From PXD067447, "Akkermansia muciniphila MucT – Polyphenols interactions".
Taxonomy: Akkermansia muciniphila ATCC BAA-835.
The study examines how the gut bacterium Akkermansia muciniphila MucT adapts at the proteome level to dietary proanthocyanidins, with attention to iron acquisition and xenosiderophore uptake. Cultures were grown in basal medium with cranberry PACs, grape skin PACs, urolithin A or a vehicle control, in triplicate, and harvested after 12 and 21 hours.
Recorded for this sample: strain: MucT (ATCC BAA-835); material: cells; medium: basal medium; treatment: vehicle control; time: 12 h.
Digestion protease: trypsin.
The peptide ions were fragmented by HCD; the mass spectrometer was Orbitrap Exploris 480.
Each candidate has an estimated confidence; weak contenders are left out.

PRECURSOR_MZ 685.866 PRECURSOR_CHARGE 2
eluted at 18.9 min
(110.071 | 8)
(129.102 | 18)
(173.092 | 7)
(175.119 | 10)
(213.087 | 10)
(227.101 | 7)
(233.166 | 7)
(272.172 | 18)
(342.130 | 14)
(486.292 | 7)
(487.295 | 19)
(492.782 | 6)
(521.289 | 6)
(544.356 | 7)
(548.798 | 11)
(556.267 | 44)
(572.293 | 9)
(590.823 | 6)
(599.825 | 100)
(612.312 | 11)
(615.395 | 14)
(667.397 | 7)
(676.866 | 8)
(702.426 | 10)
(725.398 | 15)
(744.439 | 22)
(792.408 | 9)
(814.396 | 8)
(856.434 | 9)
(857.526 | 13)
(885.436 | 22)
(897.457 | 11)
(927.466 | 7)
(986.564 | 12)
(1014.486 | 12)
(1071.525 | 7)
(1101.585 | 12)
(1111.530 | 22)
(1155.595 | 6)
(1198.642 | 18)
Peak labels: 129.10 is y1-H2O, 173.09 is b2, 342.13 is internal-PDE, 544.36 is y5, 590.82 is y11-H2O++, 599.83 is y11++, 615.40 is y6, 676.87 is precursor-H2O++, 744.44 is y7, 857.53 is y8, 986.56 is y9, 1101.59 is y10, 1198.64 is y11
Sequence: ATPDELEAARIGK
How sure: 99%
Chemical formula: C58H99N17O21 | Monoisotopic mass: 1369.7201 Da | Matched intensity: 44% | Bond coverage: 7 of 12 | Protein: Uncharacterized protein (Amuc_1473, B2UL22) | Protein's organism: Akkermansia muciniphila | Order not fixed by the main ion series: A1-T2, A9-K13
Further peaks fit a co-eluting peptide: IFPEAGNAPHYR (2+, m/z 686.35): 175.12 is y1, 572.29 is y4, 814.40 is y7, 885.44 is y8, 1111.53 is y10